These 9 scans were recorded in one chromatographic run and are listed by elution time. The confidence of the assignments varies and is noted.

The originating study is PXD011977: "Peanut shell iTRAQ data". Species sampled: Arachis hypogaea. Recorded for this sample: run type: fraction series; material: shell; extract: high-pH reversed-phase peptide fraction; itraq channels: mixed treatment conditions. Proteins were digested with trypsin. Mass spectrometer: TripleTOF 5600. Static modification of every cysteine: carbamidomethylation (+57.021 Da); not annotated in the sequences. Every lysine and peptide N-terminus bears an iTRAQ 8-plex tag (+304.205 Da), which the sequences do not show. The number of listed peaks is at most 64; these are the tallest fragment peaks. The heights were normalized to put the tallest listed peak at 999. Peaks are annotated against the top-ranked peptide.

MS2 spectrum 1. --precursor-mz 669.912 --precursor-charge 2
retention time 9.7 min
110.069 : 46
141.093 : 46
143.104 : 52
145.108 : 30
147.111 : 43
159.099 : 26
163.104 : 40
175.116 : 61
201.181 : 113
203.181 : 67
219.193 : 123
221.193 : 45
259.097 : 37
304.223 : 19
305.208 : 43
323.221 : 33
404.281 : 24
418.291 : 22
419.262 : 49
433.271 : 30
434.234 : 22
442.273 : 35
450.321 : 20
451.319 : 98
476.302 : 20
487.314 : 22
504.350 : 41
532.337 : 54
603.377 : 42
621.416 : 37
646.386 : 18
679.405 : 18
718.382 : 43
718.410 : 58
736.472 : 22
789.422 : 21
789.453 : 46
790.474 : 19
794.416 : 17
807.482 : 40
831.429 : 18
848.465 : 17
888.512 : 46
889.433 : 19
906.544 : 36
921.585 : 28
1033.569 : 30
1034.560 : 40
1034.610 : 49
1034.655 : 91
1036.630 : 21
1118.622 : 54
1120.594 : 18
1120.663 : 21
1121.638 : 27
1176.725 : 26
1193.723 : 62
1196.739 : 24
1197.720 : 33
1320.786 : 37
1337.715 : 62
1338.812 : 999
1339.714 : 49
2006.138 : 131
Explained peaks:
451.32	y1
621.42	y3
807.48	y5
419.26	b1
532.34	b2
603.38	b3
718.41	b4
789.45	b5
888.51	b6
790.47	y5-NH3
504.35	a2
Best candidate: NLADAVK, 55%

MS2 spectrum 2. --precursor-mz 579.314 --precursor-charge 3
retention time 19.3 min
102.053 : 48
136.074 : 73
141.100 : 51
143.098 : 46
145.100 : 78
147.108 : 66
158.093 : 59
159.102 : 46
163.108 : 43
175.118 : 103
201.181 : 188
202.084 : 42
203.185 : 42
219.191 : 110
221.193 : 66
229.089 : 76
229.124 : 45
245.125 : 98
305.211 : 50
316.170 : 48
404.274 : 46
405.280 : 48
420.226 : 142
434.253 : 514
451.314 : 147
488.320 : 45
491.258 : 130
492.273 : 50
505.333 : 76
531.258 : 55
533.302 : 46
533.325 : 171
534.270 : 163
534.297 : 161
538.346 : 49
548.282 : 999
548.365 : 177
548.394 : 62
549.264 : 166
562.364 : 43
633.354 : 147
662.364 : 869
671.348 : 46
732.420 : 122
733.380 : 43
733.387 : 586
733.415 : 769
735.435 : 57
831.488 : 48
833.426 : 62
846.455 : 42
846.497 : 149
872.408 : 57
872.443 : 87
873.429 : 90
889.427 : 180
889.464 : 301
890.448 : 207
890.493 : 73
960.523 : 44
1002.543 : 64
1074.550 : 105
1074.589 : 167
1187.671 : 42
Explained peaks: -
Best candidate: unknown

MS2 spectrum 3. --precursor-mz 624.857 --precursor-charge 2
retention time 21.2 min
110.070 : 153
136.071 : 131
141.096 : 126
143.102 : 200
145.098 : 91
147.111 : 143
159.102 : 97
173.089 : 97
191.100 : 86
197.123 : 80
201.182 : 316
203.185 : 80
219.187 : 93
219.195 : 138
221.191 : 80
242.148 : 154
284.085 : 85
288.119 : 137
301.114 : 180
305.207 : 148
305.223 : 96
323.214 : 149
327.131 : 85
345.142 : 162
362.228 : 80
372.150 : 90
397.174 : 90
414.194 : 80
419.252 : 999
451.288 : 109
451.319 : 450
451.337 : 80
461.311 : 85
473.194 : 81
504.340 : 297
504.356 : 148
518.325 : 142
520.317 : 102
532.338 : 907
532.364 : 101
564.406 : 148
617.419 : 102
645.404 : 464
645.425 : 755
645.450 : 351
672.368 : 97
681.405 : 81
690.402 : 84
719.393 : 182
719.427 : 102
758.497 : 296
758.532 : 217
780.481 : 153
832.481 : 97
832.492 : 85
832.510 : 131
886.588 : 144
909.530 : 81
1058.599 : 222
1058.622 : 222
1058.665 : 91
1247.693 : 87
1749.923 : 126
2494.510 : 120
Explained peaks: -
Best candidate: no confident match

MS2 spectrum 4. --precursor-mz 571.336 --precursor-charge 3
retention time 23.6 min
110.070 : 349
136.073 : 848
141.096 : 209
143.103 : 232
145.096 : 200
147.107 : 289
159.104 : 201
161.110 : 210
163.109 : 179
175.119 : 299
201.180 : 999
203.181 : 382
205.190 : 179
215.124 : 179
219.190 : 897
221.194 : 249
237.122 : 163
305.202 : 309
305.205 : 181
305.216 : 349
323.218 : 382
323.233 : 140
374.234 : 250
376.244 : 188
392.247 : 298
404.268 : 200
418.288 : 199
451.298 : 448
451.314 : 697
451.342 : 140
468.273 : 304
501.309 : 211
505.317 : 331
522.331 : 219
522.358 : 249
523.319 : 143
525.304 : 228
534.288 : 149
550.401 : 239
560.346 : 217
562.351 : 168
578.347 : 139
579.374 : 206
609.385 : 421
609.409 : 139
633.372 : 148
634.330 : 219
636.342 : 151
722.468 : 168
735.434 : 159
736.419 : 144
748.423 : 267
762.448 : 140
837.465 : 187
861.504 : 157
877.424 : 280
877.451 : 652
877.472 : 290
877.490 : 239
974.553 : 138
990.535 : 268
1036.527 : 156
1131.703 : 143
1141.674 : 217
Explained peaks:
451.31	y1
522.36	y2
609.39	y3
305.20	y3²⁺
722.47	y4
418.29	y5²⁺
392.25	b1
877.45	b5
990.54	b6
Best candidate: SLQEDLISAK, 75%

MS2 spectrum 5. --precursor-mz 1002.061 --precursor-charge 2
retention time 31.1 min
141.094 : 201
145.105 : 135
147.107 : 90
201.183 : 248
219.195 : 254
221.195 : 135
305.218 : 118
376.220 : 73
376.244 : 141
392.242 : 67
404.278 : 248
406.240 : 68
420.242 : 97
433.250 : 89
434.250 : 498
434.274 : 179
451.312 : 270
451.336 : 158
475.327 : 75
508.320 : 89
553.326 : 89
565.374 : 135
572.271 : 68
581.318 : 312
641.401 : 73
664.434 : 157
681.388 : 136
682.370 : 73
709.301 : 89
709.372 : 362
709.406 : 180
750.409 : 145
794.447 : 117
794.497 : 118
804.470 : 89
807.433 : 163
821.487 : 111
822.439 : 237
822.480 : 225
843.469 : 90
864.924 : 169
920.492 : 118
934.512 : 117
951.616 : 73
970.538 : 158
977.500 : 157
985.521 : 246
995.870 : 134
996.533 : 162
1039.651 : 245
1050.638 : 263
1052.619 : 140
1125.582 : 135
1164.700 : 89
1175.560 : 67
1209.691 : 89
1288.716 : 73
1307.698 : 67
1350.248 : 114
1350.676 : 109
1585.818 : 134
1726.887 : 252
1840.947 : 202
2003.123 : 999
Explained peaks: -
Best candidate: unknown

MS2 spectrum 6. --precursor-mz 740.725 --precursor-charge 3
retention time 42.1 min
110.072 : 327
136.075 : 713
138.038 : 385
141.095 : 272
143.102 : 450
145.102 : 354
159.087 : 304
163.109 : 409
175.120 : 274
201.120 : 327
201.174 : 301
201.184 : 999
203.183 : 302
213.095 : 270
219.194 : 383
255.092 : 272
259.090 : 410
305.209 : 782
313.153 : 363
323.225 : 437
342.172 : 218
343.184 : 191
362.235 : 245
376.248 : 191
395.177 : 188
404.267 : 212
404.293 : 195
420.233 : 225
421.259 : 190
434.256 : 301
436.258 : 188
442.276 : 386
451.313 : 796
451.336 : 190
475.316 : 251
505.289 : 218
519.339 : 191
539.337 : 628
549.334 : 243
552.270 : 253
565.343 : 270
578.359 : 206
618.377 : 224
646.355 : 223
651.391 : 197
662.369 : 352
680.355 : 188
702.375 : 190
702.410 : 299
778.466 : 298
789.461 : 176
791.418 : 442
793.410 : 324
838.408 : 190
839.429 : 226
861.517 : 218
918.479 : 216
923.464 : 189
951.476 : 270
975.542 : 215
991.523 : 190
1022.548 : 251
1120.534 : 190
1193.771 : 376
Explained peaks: -
Best candidate: unassigned

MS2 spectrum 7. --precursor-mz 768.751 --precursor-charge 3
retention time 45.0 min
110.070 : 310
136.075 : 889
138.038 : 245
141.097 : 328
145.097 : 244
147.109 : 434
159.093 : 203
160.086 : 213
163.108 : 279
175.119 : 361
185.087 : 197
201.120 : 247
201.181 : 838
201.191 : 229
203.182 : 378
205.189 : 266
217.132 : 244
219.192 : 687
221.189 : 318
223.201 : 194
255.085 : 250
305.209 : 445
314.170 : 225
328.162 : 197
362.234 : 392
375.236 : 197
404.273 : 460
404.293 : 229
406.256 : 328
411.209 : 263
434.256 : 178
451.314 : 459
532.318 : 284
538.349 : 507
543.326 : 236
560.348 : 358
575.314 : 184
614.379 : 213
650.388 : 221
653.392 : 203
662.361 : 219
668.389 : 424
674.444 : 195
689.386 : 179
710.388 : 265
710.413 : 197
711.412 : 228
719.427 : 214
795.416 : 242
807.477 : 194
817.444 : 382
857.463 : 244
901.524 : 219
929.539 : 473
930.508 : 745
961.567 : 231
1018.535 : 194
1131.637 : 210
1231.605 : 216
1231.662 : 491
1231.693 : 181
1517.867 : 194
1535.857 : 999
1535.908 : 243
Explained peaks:
451.31	y1
538.35	y2
710.39	y4
857.46	y5
404.27	b1
668.39	b3
930.51	b5
650.39	b3-H2O
136.08	Imm-Y
305.21	cleaved tag
Best candidate: VTYVYPFTTAFGDSK, 85%
Protein match: Thylakoid lumenal 17.9 kDa protein (Ahy_A08g041215, A0A445C1Z8) | Position in protein: 197-211 | Taxon: Arachis hypogaea | Order taken from the database: T2-Y3, V4-Y5, P6-A10, G12-D13

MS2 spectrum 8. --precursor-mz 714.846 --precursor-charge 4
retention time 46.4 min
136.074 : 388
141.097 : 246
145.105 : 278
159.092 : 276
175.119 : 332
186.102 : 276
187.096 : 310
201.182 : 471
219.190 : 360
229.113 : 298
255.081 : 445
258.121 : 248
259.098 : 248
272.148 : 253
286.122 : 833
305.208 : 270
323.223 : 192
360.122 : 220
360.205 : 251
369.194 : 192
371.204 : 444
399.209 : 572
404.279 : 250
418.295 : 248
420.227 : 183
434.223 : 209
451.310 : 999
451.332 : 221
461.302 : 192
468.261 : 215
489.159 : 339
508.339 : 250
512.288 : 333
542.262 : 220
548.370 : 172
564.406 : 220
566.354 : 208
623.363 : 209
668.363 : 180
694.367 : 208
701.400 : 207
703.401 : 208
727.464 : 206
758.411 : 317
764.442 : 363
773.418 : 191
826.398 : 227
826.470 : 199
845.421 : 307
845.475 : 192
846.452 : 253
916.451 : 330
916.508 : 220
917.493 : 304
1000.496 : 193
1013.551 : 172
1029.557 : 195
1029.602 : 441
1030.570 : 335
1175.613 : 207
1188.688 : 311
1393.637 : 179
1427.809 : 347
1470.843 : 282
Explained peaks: -
Best candidate: no confident match

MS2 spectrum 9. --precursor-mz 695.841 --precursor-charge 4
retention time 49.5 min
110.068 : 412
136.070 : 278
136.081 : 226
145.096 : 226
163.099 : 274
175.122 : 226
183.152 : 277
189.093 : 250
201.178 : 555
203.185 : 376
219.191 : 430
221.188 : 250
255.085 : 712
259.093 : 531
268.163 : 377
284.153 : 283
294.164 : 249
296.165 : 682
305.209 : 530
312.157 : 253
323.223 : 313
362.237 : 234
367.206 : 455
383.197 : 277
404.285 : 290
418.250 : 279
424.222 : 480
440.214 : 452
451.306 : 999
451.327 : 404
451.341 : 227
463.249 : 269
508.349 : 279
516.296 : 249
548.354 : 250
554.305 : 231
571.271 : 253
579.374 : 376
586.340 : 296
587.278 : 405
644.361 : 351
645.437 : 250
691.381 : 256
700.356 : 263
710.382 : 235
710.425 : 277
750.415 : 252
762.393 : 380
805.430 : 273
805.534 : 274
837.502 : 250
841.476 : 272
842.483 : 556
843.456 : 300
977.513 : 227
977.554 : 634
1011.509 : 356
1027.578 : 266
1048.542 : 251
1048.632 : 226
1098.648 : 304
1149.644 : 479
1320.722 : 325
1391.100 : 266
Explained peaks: -
Best candidate: unknown